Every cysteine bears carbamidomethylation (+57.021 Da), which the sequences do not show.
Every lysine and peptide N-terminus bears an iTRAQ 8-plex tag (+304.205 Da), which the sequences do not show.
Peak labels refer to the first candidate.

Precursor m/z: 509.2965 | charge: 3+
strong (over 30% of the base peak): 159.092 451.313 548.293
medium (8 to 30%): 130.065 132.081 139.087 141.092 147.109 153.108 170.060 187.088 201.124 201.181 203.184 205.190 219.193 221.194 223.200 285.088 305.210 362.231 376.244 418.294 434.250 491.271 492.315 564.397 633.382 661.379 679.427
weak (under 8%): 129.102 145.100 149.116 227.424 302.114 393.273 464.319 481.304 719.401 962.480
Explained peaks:
y1: 451.313
y2: 564.397
y3: 679.427
b1: 376.244
b2: 491.271
b3: 548.293
b4: 661.379
b6: 962.480
a4: 633.382
immonium W: 159.092
intact tag: 305.210
Proposed sequence: ADGLWDLK (99%)
Mods: only the fixed ones
Monoisotopic mass: 1524.8762 Da
Precursor mass error: -5.6 ppm
Share of listed intensity explained: 50%
Bond coverage: 7 of 7
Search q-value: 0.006
Protein's organism: Capra hircus

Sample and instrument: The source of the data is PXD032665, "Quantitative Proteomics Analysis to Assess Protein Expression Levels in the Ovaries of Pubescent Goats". Species sampled: Capra hircus. The digest was prepared with trypsin. What were the spectra measured on? Q Exactive HF.